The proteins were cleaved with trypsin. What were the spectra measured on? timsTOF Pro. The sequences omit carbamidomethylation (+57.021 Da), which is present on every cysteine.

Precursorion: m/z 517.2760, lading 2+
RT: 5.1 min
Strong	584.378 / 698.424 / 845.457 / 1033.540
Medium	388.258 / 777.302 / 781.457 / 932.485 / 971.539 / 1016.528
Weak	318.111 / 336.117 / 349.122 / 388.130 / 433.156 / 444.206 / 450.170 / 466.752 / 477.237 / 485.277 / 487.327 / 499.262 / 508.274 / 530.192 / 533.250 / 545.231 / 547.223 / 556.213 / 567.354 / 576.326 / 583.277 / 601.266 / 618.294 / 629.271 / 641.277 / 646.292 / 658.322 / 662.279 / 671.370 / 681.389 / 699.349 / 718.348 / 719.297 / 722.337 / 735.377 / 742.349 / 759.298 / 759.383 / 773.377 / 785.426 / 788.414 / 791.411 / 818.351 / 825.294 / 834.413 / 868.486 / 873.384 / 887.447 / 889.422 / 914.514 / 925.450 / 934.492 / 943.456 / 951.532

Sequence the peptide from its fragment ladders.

Precursor m/z = 517.2760, charge = 2+, neutral mass = 1032.537 Da.

The y ions, taken from the C-terminus, build up from water plus a proton (19.018):
y? 388.258: +369.240 = a gap (residues unknown)
y? 487.327: +99.069 = V
y? 584.378: +97.051 = P
y? 698.424: +114.046 = N
y? 845.457: +147.033 = M(+15.99)
y? 932.485: +87.028 = S
Step from the last y ion to MH+: 101.06 = T

b series, read from the N-terminus, starting from a proton (1.007):
b? 336.117: +335.110 = a gap (residues unknown)
b? 450.170: +114.053 = N
b? 547.223: +97.053 = P
b? 646.292: +99.069 = V
b? 759.383: +113.091 = L/I
b? 887.447: +128.064 = Q
Interval from the last b ion to the full peptide (MH+ less H2O): 128.09 = K

The matching sequence is TSM[+15.9949]NPVLQK, which has a calculated mass of 1032.527 Da. The masses do not tell L from I, so that choice is not read from the ladders.

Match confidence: 99%
Peak assignments:
388.26,y3
487.33,y4
584.38,y5
698.42,y6
845.46,y7
932.49,y8
466.75,y8++
336.12,b3
450.17,b4
547.22,b5
646.29,b6
759.38,b7
887.45,b8
567.35,y5-NH3
681.39,y6-NH3
781.46,y7-CH4SO
318.11,b3-H2O
530.19,b5-NH3
629.27,b6-NH3
742.35,b7-NH3
618.29,a6
485.28,precursor-CH4SO++
508.27,precursor-H2O++
1033.54,precursor
349.12,SM[+15.9949]N internal